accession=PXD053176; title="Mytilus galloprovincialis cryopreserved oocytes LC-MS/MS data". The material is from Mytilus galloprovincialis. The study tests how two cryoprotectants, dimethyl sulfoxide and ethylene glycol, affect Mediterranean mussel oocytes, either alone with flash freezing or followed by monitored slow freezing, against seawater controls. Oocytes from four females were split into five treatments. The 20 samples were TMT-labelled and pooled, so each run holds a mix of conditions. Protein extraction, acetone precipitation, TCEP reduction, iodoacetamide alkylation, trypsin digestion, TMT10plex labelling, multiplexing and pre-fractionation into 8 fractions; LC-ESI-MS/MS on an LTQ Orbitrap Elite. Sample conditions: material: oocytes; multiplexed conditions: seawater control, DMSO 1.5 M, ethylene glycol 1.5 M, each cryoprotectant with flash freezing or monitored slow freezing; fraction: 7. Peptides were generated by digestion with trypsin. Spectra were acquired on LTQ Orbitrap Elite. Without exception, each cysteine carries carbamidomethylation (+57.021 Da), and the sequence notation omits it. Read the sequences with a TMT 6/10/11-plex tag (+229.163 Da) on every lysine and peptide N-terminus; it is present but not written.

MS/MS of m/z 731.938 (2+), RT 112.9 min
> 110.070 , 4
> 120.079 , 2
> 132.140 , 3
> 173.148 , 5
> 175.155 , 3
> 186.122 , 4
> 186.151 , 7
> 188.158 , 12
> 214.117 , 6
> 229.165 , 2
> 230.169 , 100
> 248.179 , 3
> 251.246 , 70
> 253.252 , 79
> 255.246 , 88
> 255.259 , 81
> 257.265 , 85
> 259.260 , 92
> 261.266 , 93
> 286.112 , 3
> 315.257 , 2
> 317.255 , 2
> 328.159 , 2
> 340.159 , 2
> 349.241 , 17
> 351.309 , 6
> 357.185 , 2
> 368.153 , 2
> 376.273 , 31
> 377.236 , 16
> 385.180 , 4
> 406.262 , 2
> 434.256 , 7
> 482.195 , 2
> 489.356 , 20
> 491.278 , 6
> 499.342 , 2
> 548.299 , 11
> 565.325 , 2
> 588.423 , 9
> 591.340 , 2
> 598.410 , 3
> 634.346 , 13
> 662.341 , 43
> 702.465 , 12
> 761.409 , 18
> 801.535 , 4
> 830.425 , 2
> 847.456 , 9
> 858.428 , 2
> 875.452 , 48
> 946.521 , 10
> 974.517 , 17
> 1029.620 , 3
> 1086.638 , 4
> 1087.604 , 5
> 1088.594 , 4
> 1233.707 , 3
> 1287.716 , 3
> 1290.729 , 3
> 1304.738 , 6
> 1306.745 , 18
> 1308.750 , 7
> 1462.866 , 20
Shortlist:
- FGGGNVNVLK | confident, 99%
Chemical formula: C61[13C]8H113N15[15N]2O17
Theoretical neutral mass: 1461.8709 Da
Taxon: Mytilus galloprovincialis
Precursor neutral mass: 1461.861 Da
Fragment ions: 120.079 imm(F), 230.169 whole tag, 286.112 internal GGGN, 328.159 internal NVN, 349.241 a1, 376.273 y1, 377.236 b1, 385.180 internal GNVN, 406.262 a2, 434.256 b2, 489.356 y2, 491.278 b3, 548.299 b4, 588.423 y3, 634.346 a5, 662.341 b5, 702.465 y4, 761.409 b6, 801.535 y5, 847.456 a7, 858.428 b7-NH3, 875.452 b7, 946.521 a8, 974.517 b8, 1029.620 y8, 1086.638 y9, 1087.604 b9, 1462.866 precursor